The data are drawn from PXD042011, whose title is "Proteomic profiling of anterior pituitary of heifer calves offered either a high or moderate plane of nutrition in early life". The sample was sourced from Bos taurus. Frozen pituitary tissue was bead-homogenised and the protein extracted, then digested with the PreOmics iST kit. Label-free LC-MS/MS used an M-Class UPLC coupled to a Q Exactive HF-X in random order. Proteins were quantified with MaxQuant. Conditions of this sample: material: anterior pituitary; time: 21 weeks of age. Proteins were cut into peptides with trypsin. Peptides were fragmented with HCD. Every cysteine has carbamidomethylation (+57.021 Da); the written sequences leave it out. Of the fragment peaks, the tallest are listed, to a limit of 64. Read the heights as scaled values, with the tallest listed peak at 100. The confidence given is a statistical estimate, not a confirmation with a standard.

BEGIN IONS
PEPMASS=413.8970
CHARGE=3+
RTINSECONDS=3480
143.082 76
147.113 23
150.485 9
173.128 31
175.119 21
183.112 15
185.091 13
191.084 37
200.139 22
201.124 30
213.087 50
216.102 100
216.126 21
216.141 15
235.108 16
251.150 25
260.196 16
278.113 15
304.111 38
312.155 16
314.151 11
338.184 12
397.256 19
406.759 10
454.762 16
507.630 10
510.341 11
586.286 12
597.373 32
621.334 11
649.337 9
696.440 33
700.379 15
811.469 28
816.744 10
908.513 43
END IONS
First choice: ISMPDVSLHLK
Match confidence: 99%
Modified residues: none | Elemental formula: C55H94N14O16S | Intensity explained: 39% | Cleavages seen: 9 of 10 | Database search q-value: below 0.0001 | From protein: AHNAK nucleoprotein (AHNAK, A0A3Q1NE82) | Protein positions: 1709-1719
Interpreted peaks: y1 = 147.113 | a2 = 173.128 | b2-H2O = 183.112 | b2 = 201.124 | y2 = 260.196 | internal-PDV = 312.155 | b3-H2O = 314.151 | internal-SLH = 338.184 | y3 = 397.256 | y8^2 = 454.762 | y4 = 510.341 | y5 = 597.373 | y6 = 696.440 | y7 = 811.469 | y8 = 908.513